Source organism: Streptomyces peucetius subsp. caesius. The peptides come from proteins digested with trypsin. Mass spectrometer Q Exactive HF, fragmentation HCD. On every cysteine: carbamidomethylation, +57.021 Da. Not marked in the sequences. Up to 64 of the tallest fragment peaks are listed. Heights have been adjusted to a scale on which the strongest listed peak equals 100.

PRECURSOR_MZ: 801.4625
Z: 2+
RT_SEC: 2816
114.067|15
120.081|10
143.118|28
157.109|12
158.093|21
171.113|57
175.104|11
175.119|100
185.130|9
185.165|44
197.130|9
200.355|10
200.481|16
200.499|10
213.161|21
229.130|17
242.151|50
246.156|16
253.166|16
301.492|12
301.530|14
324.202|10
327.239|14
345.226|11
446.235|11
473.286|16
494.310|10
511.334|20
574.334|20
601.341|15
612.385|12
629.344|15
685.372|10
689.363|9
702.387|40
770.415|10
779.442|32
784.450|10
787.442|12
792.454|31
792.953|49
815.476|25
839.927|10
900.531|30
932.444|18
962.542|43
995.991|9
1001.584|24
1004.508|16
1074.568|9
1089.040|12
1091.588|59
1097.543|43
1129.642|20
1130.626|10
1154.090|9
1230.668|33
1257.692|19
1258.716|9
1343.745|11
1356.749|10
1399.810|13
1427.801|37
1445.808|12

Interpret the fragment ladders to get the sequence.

In neutral form, the 2+ precursor at m/z 801.4625 has a mass of 1600.910 Da.

Beginning at water plus a proton (19.018), read the y ions from the C-terminus:
y1 175.119: +156.101 = R
y2 246.156: +71.037 = A
y3 345.226: +99.070 = V
y4 473.286: +128.060 = Q
y5 601.341: +128.055 = Q
y6 702.387: +101.046 = T
y7 815.476: +113.089 = L/I
y8 962.542: +147.066 = F
y9 1091.588: +129.046 = E
Intact peptide (MH+) less the final y ion: 510.33 = a gap, left open

b ladder from the N-terminus, baseline proton = 1.007:
b2 171.113: +170.106 = maybe A + V, or G + L/I; order not shown
b3 242.151: +71.038 = A
b5 511.334: +269.183 = maybe L/I + R; order not shown
b7 787.442: +276.108 = maybe E + F; order not shown
b8 900.531: +113.089 = L/I
b9 1001.584: +101.053 = T
b10 1129.642: +128.058 = Q
b11 1257.692: +128.050 = Q
b12 1356.749: +99.057 = V
b13 1427.801: +71.052 = A
Delta (MH+ - H2O - last b): 156.11 = R

Reading, N- to C-terminus: <170.106>A<269.183>EFLTQQVAR (unresolved stretches are given as masses). Any L could be I.

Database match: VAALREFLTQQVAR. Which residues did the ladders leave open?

170.106: VA, 170.106 by calculation
269.183: LR, 269.185 by calculation
Calculated mass 1600.905 Da; observed 1600.910 Da.

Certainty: 99%
What each peak is: {"175.119": "y1", "246.156": "y2", "345.226": "y3", "473.286": "y4", "601.341": "y5", "702.387": "y6", "815.476": "y7", "962.542": "y8", "1091.588": "y9", "171.113": "b2", "242.151": "b3", "511.334": "b5", "787.442": "b7", "900.531": "b8", "1001.584": "b9", "1129.642": "b10", "1257.692": "b11", "629.344": "b11++", "1356.749": "b12", "1427.801": "b13", "157.109": "y1-H2O", "158.093": "y1-NH3", "229.130": "y2-NH3", "685.372": "y6-NH3", "1074.568": "y9-NH3", "1230.668": "y10-NH3", "1343.745": "y11-NH3", "494.310": "b5-NH3", "770.415": "b7-NH3", "143.118": "a2", "1399.810": "a13", "792.454": "prec-H2O++", "792.953": "prec-NH3++", "185.130": "int AL", "120.081": "Imm-F"}